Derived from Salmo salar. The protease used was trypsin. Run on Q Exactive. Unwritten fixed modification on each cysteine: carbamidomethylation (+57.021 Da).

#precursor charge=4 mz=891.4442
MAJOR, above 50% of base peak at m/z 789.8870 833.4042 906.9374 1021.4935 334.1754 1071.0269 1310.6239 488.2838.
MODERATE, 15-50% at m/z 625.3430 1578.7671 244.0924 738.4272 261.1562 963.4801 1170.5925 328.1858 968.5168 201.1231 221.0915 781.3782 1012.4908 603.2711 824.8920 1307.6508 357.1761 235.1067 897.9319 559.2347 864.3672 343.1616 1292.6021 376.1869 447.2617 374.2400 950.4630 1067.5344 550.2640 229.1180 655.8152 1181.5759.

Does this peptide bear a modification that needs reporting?
No, none.

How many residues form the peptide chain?
32 amino acid residues.

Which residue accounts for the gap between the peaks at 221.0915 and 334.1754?
Gap 113.0839: leucine or isoleucine (L/I), residue mass 113.0841.

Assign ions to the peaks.
- y2, 261.1562
- y3, 374.2400
- y4, 488.2838
- y5, 625.3430
- y6, 738.4272
- y10, 1170.5925
- y11, 1307.6508
- y14, 1578.7671
- y14 2+, 789.8870
- y15 2+, 833.4042
- y16 2+, 906.9374
- y17 2+, 963.4801
- b2, 221.0915
- b3, 334.1754
- b4, 447.2617
- b10, 1067.5344
- b11, 1181.5759
- b12, 1310.6239
- y14-NH3 2+, 781.3782
- y15-NH3 2+, 824.8920
- y16-H2O 2+, 897.9319
- b9-H2O, 950.4630
- b12-H2O, 1292.6021
- int LS, 201.1231
- int EV, 229.1180
- int SF, 235.1067
- int NE, 244.0924
- int IVD, 328.1858
- int EVN, 343.1616
- int NEI, 357.1761
- int DIF, 376.1869

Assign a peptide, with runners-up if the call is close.
YGILSFASEVNEIVDIFSPSSHSDMVLHNLNK
Posterior probability: 99%

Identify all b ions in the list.
b2, b3, b4, b10, b11 and b12.

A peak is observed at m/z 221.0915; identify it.
At m/z 221.0915 the ion is b2, which denotes the first 2 residues (YG), charge 1+.

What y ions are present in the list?
y2, y3, y4, y5, y6, y10, y11, y14, y15, y16 and y17.

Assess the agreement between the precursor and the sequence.
Calc. m/z 891.4435, error +0.8 ppm.